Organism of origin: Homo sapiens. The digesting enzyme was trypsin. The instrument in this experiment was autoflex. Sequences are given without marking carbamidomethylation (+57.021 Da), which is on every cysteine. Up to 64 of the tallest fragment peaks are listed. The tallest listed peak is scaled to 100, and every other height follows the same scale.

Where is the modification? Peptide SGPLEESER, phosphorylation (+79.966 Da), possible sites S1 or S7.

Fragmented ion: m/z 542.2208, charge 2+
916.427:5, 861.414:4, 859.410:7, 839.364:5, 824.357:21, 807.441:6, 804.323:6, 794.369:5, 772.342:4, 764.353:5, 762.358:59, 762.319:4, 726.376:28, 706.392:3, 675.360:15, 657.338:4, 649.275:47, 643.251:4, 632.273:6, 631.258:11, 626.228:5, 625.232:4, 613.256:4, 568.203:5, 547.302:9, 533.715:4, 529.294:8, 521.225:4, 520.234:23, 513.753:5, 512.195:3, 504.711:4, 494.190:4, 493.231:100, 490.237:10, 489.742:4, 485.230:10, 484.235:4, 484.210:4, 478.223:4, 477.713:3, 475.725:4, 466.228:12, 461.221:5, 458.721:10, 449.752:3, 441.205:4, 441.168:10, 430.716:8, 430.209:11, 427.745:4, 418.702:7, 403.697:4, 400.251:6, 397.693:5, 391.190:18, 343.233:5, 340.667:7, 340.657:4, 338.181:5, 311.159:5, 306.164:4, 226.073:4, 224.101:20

Answer: S1 (S[Phospho]GPLEESER). ion(s): y4 at 520.234, y5 at 649.275 and y6 at 762.358 | fits: S1 | does not fit: S7.

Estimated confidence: 0.99
Fragment annotation: 391.190 is y3 | 520.234 is y4 | 649.275 is y5 | 762.358 is y6 | 859.410 is y7 | 430.209 is y7^2 | 916.427 is y8 | 458.721 is y8^2 | 631.258 is y5-18 | 224.101 is b3-98 | 466.228 is b5-98 | 493.231 is precursor-98^2